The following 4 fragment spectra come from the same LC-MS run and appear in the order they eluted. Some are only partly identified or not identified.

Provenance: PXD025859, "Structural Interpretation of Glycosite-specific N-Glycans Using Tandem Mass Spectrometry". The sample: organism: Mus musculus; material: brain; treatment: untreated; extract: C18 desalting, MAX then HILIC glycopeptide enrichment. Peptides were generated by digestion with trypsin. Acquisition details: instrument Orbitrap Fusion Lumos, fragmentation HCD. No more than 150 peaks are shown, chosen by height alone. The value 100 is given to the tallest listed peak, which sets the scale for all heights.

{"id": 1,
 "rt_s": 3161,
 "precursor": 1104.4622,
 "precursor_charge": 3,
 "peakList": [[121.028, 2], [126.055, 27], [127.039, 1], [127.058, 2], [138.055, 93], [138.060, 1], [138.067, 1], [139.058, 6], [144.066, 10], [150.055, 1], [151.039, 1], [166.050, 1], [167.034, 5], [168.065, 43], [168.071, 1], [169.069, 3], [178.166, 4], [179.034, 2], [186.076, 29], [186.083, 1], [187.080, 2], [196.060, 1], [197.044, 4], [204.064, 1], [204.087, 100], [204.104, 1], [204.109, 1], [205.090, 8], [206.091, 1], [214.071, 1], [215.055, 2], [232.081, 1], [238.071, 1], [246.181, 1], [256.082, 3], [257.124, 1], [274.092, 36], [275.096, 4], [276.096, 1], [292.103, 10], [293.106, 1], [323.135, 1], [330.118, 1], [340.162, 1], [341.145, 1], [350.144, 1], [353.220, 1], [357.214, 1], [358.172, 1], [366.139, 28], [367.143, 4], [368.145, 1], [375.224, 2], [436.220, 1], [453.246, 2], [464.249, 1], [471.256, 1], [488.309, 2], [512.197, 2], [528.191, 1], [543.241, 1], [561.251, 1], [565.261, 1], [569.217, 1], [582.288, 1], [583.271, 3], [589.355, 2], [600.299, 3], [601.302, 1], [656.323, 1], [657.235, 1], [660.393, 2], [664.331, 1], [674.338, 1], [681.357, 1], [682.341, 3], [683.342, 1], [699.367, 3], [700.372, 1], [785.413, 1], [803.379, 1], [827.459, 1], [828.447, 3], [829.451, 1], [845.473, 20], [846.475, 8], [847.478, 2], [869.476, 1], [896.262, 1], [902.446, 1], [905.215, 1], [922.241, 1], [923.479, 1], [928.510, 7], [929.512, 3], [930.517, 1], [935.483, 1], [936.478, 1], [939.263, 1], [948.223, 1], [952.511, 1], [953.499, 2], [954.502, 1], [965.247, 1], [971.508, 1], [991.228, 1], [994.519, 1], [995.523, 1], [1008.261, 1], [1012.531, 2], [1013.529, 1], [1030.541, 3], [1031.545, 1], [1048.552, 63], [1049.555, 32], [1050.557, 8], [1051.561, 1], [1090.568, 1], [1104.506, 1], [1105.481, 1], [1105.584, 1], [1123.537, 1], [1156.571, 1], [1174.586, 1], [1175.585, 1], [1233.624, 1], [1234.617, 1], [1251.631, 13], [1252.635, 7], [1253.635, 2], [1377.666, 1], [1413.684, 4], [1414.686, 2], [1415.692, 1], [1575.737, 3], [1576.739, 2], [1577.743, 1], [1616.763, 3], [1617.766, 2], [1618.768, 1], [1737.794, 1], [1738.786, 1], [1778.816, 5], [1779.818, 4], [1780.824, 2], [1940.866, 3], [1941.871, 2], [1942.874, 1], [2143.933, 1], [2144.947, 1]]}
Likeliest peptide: AN(+2465.89)ATIEVK
Conf.: 0.90
Matched intensity: 79%
Peak identities:
138.055  ox HexNAc fragment
139.058  ox HexNAc fragment iso1
144.066  ox HexNAc fragment
168.065  ox HexNAc-2H2O
169.069  ox HexNAc-2H2O iso1
186.076  ox HexNAc-H2O
187.080  ox HexNAc-H2O iso1
204.087  ox HexNAc
205.090  ox HexNAc iso1
206.091  ox HexNAc iso2
274.092  ox NeuAc-H2O
275.096  ox NeuAc-H2O iso1
276.096  ox NeuAc-H2O iso2
292.103  ox NeuAc
293.106  ox NeuAc iso1
357.214  y3-H2O+
366.139  ox HexHexNAc
367.143  ox HexHexNAc iso1
368.145  ox HexHexNAc iso2
375.224  y3+
453.246  b5-H2O+
488.309  y4+
512.197  ox HexHexNAcFuc
528.191  ox Hex2HexNAc
582.288  b6-H2O+
583.271  b6-NH3+
589.355  y5+
600.299  b6+
601.302  b6+ iso1
660.393  y6+
681.357  b7-H2O+
682.341  b7-NH3+
683.342  b7-NH3+ iso1
699.367  b7+
700.372  b7+ iso1
845.473  Y0+
846.475  Y0+ iso1
847.478  Y0+ iso2
1048.552  Y1+
1049.555  Y1+ iso1
1050.557  Y1+ iso2
1051.561  Y1+ iso3
1251.631  Y2+
1252.635  Y2+ iso1
1253.635  Y2+ iso2
1413.684  Y3+
1414.686  Y3+ iso1
1415.692  Y3+ iso2
1575.737  Y4+
1576.739  Y4+ iso1
1577.743  Y4+ iso2
1737.794  Y5+
1738.786  Y5+ iso1

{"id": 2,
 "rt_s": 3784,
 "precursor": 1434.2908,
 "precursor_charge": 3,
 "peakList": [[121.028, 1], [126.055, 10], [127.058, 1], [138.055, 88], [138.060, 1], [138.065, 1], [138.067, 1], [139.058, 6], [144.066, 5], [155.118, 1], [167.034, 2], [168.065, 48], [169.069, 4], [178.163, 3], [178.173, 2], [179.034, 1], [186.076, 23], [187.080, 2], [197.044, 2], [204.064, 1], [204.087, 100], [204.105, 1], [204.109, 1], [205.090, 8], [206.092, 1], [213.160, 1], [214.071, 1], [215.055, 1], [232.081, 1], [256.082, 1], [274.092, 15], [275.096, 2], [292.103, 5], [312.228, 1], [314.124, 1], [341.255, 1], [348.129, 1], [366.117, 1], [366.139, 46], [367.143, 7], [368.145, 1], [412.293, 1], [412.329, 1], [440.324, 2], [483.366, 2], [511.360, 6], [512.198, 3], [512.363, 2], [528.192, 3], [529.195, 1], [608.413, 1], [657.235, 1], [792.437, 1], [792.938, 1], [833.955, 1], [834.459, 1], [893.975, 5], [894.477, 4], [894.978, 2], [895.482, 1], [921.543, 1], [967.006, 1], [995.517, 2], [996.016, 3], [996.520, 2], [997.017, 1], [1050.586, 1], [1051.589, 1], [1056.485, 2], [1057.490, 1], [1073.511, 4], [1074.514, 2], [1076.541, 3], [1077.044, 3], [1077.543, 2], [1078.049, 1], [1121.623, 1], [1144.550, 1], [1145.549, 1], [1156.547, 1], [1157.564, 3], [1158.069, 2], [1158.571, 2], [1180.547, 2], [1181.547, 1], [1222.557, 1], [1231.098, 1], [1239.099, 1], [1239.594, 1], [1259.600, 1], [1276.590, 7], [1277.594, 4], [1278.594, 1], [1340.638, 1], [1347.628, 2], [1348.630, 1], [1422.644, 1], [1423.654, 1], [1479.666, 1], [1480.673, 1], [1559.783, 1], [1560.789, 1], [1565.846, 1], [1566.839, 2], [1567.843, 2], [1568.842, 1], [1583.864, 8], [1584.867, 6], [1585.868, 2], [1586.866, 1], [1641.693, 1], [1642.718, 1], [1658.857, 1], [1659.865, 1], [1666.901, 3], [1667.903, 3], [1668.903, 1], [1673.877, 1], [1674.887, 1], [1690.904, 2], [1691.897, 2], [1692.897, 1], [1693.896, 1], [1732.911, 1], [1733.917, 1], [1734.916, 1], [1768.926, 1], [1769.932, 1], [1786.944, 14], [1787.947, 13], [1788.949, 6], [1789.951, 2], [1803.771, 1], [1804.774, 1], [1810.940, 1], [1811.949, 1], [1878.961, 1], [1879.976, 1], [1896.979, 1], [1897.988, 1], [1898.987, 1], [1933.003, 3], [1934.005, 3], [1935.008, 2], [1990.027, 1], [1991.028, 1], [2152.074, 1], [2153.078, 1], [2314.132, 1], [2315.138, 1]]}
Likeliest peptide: no peptide assigned

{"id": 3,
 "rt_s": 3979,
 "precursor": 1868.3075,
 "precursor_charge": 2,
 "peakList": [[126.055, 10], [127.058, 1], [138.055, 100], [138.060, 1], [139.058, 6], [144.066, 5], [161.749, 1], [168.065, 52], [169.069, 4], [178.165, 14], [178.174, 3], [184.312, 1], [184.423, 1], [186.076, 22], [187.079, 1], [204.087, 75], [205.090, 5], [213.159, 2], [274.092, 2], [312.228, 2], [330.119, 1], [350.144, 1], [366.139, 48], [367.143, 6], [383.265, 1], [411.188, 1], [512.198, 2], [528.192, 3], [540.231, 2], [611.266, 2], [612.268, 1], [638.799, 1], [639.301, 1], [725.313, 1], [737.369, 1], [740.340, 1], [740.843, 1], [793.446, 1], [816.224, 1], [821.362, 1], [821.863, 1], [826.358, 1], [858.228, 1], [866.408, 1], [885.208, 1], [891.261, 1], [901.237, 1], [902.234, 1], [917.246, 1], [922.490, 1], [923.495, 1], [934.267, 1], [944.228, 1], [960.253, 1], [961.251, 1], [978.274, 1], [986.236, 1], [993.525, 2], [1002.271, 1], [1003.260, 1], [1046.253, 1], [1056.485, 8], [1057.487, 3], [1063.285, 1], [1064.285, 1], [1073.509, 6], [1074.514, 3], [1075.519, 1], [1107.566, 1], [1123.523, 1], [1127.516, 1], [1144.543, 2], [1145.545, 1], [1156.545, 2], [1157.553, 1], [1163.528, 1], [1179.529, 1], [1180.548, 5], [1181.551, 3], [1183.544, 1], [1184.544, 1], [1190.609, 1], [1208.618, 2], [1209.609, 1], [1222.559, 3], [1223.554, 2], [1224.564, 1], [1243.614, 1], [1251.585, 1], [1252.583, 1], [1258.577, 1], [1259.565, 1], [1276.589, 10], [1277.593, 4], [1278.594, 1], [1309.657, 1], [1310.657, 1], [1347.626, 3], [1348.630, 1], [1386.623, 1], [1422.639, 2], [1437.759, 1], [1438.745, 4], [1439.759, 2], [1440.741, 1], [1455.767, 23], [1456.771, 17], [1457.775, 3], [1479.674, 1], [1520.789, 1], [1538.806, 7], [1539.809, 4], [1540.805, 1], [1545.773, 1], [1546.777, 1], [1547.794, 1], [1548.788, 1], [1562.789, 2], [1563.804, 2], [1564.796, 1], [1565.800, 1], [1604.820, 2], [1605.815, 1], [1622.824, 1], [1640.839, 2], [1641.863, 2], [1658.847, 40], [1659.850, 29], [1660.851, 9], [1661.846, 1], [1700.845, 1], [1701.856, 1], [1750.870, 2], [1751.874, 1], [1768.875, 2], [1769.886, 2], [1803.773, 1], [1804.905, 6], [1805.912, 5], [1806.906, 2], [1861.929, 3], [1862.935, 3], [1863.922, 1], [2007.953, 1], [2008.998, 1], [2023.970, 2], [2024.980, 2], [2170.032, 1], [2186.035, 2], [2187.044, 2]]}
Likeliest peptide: VLVAPPSEEANTTK carrying about 2280 Da of N-glycan of unsettled composition
Conf.: 0.90
Peak identities:
138.055  ox HexNAc fragment
139.058  ox HexNAc fragment iso1
144.066  ox HexNAc fragment
168.065  ox HexNAc-2H2O
169.069  ox HexNAc-2H2O iso1
186.076  ox HexNAc-H2O
187.079  ox HexNAc-H2O iso1
204.087  ox HexNAc
205.090  ox HexNAc iso1
213.159  b2+
312.228  b3+
366.139  ox HexHexNAc
367.143  ox HexHexNAc iso1
411.188  int. PPSE
512.198  ox HexHexNAcFuc
528.192  ox Hex2HexNAc
540.231  int. PPSEE
611.266  int. PPSEEA
612.268  int. PPSEEA iso1
922.490  b9+
923.495  b9+ iso1
993.525  b10+
1056.485  y10-NH3+
1057.487  y10-NH3+ iso1
1073.509  y10+
1074.514  y10+ iso1
1075.519  y10+ iso2
1127.516  y11-NH3+
1144.543  y11+
1145.545  y11+ iso1
1208.618  b12+
1455.767  Y0+
1456.771  Y0+ iso1
1457.775  Y0+ iso2
1658.847  Y1+
1659.850  Y1+ iso1
1660.851  Y1+ iso2
1661.846  Y1+ iso3
1804.905  Y1+Fuc+
1805.912  Y1+Fuc+ iso1
1806.906  Y1+Fuc+ iso2
1861.929  Y2+
1862.935  Y2+ iso1
2023.970  Y3+
2024.980  Y3+ iso1
2186.035  Y4+
2187.044  Y4+ iso1

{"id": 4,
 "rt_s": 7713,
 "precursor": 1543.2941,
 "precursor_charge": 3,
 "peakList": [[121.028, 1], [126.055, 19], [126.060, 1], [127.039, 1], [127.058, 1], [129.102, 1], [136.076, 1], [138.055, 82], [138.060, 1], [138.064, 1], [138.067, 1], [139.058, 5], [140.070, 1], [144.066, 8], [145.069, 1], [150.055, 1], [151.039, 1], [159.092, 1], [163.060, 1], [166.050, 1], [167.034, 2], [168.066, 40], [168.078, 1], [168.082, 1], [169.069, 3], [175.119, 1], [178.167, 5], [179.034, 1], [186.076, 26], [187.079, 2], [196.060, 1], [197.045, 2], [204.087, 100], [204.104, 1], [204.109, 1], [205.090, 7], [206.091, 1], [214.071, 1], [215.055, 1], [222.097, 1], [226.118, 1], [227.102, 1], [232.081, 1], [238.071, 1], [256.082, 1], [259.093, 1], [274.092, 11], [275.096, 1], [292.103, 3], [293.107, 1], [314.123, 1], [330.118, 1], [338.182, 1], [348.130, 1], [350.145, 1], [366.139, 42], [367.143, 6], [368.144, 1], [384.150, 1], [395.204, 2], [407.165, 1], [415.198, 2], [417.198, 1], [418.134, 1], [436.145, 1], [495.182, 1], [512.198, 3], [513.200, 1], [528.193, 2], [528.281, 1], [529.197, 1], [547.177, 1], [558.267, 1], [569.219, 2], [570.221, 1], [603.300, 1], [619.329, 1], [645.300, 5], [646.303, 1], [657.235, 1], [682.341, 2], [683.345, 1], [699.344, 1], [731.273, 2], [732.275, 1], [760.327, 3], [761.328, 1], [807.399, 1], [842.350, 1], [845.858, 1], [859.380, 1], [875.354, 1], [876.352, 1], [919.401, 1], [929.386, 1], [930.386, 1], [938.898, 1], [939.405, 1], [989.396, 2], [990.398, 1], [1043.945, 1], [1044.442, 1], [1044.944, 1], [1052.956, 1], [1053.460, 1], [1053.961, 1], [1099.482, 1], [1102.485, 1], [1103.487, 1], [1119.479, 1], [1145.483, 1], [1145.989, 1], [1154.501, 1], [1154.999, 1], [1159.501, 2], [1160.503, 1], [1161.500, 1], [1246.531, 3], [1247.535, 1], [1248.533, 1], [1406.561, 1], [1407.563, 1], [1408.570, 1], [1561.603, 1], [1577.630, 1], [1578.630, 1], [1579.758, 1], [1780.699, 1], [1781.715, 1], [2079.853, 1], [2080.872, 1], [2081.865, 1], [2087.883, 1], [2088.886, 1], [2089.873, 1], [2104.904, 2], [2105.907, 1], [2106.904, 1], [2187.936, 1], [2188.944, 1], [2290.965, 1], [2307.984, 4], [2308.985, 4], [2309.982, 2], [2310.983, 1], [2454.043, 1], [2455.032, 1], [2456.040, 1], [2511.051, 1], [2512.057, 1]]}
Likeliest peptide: LDWLGNC(+57.02)SGLNDDSYGYR plus an N-glycan near 2523 Da; its composition is open
Conf.: 0.90
Peak identities:
138.055  ox HexNAc fragment
144.066  ox HexNAc fragment
145.069  ox HexNAc fragment iso1
159.092  immonium W
168.066  ox HexNAc-2H2O
169.069  ox HexNAc-2H2O iso1
186.076  ox HexNAc-H2O
187.079  ox HexNAc-H2O iso1
204.087  ox HexNAc
205.090  ox HexNAc iso1
206.091  ox HexNAc iso2
274.092  ox NeuAc-H2O
275.096  ox NeuAc-H2O iso1
292.103  ox NeuAc
293.107  ox NeuAc iso1
366.139  ox HexHexNAc
367.143  ox HexHexNAc iso1
368.144  ox HexHexNAc iso2
395.204  y3+
415.198  b3+
528.193  ox Hex2HexNAc
529.197  ox Hex2HexNAc iso1
645.300  y5+
646.303  y5+ iso1
760.327  y6+
761.328  y6+ iso1
875.354  y7+
876.352  y7+ iso1
989.396  y8+
990.398  y8+ iso1
1052.956  Y0++
1053.460  Y0++ iso1
1053.961  Y0++ iso2
1159.501  y10+
1160.503  y10+ iso1
1161.500  y10+ iso2
1246.531  y11+
1247.535  y11+ iso1
1248.533  y11+ iso2
1406.561  y12+
1407.563  y12+ iso1
1408.570  y12+ iso2
1577.630  y14+
1578.630  y14+ iso1
2104.904  Y0+
2105.907  Y0+ iso1
2106.904  Y0+ iso2
2307.984  Y1+
2308.985  Y1+ iso1
2309.982  Y1+ iso2
2310.983  Y1+ iso3